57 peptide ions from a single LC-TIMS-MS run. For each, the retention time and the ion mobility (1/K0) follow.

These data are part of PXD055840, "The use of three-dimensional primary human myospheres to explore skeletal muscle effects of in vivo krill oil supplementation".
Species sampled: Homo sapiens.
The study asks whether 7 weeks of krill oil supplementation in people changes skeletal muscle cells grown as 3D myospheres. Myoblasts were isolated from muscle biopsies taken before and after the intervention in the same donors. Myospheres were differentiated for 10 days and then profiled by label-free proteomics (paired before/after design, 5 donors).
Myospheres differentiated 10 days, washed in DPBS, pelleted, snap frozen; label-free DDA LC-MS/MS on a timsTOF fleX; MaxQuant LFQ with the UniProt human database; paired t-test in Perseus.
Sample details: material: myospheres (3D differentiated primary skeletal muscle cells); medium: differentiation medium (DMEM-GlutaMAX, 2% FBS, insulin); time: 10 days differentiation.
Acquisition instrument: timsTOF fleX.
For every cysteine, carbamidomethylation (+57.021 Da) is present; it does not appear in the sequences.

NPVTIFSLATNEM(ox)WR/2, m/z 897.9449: 38.4 min, 1/K0 1.132
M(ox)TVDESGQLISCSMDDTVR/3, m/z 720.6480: 26.9 min, 1/K0 0.929
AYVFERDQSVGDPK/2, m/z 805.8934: 16.7 min, 1/K0 1.042
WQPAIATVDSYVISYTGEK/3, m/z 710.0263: 38.2 min, 1/K0 0.987
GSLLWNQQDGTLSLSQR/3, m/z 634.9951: 32.1 min, 1/K0 0.892
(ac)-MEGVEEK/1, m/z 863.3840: 16.4 min, 1/K0 1.231
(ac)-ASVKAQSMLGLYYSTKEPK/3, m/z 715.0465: 27.5 min, 1/K0 0.917
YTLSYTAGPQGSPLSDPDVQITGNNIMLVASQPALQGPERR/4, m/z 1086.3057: 37.5 min, 1/K0 1.167
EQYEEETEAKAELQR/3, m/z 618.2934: 15.8 min, 1/K0 0.879
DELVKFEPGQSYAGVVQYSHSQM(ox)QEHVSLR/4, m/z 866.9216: 27.4 min, 1/K0 1.054
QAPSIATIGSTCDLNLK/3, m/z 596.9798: 29.6 min, 1/K0 0.905
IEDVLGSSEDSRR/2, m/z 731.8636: 19.6 min, 1/K0 0.961
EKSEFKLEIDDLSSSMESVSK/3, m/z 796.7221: 31.8 min, 1/K0 0.904
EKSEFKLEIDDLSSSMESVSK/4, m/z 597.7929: 31.8 min, 1/K0 0.860
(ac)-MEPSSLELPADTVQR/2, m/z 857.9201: 34.3 min, 1/K0 1.048
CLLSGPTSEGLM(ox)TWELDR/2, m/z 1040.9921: 34.5 min, 1/K0 1.165
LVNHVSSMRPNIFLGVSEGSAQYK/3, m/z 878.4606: 35.1 min, 1/K0 1.101
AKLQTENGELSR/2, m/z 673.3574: 8.8 min, 1/K0 0.915
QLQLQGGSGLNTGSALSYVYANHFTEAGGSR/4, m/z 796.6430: 33.5 min, 1/K0 1.008
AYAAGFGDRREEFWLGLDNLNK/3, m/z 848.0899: 33.6 min, 1/K0 0.992
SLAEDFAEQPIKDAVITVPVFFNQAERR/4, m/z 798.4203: 40.3 min, 1/K0 1.018
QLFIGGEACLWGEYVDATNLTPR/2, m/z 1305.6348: 41.8 min, 1/K0 1.270
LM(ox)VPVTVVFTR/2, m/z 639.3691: 34.1 min, 1/K0 0.930
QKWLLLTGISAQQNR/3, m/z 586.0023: 31.0 min, 1/K0 0.870
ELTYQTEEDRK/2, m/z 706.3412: 9.7 min, 1/K0 0.937
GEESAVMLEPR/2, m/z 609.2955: 20.2 min, 1/K0 0.919
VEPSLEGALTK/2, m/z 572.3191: 16.6 min, 1/K0 0.862
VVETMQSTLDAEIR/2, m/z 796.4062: 27.1 min, 1/K0 1.024
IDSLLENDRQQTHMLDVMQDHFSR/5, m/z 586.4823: 29.7 min, 1/K0 0.872
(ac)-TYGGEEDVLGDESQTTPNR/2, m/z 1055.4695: 31.0 min, 1/K0 1.135
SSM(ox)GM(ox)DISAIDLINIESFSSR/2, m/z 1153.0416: 39.6 min, 1/K0 1.222
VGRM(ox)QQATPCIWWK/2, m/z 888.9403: 31.5 min, 1/K0 1.083
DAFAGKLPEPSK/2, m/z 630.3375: 18.7 min, 1/K0 0.916
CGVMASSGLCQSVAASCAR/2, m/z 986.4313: 21.8 min, 1/K0 1.108
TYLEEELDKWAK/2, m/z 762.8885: 31.9 min, 1/K0 1.029
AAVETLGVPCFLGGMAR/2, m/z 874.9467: 37.3 min, 1/K0 1.072
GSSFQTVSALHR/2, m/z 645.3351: 16.5 min, 1/K0 0.929
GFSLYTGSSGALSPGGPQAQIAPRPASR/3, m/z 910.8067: 28.7 min, 1/K0 0.965
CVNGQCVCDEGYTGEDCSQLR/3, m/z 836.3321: 18.4 min, 1/K0 0.962
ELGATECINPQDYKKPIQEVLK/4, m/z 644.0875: 27.8 min, 1/K0 0.893
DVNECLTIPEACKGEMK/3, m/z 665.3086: 22.7 min, 1/K0 0.903
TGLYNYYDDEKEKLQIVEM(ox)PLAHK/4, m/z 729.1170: 28.6 min, 1/K0 0.908
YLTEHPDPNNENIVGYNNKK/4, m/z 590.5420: 16.3 min, 1/K0 0.858
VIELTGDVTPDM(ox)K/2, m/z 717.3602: 22.8 min, 1/K0 0.948
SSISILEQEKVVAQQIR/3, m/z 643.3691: 29.7 min, 1/K0 0.901
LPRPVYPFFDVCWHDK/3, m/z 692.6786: 33.5 min, 1/K0 0.946
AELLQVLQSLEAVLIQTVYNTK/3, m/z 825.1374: 42.2 min, 1/K0 1.054
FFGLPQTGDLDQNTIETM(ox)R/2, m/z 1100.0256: 34.5 min, 1/K0 1.181
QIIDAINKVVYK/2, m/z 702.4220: 27.3 min, 1/K0 0.996
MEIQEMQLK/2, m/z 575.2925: 24.1 min, 1/K0 0.866
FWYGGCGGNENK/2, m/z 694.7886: 19.3 min, 1/K0 0.903
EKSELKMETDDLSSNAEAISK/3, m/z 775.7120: 20.9 min, 1/K0 0.887
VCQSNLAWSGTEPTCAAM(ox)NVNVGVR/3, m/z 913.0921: 27.7 min, 1/K0 0.970
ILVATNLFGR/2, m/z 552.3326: 32.9 min, 1/K0 0.859
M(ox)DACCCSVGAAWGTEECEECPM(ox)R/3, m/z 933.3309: 22.2 min, 1/K0 1.063
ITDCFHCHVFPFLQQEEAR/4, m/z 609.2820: 30.7 min, 1/K0 0.872
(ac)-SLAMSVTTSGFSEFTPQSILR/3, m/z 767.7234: 32.9 min, 1/K0 0.893